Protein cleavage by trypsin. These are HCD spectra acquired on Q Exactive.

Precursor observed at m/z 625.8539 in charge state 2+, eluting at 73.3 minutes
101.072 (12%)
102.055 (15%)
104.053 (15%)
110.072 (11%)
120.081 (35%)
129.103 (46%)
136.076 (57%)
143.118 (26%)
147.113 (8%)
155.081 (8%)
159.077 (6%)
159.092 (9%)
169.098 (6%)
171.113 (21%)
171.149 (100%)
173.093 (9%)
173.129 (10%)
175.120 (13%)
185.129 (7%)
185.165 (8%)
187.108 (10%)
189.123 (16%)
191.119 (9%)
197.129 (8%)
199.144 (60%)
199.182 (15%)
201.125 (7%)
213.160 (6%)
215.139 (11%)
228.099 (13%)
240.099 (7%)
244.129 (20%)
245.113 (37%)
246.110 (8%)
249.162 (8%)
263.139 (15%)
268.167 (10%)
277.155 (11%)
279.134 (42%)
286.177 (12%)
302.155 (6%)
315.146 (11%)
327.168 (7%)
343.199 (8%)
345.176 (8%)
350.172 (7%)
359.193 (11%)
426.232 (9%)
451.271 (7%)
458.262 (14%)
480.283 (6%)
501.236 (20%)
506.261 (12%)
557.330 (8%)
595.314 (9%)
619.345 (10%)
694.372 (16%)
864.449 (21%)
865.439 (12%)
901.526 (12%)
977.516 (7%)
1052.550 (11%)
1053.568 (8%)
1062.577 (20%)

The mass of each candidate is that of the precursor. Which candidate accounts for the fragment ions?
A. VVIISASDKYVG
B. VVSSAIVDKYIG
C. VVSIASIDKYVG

VVSSAIVDKYIG, option B. Matched b and y ions per candidate: 2 for A, 9 for B and 5 for C.

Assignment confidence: near certain
Marked peaks: 171.149 [a2]; 199.144 [b2]; 136.076 [imm. Y]; 171.113 [y2-H2O]; 1062.577 [b10]; 189.123 [y2]; 694.372 [y6]; 228.099 [int(SSA-H2O)]; 506.261 [int(VDKY)]; 286.177 [b3]; 359.193 [int(SSAI)]; 1052.550 [y10]; 268.167 [b3-H2O]; 595.314 [y5]; 426.232 [b5-H2O]; 345.176 [int(VSSA)]; 557.330 [b6]; 246.110 [int(SSA)]; 343.199 [int(VDK)]; 480.283 [y4]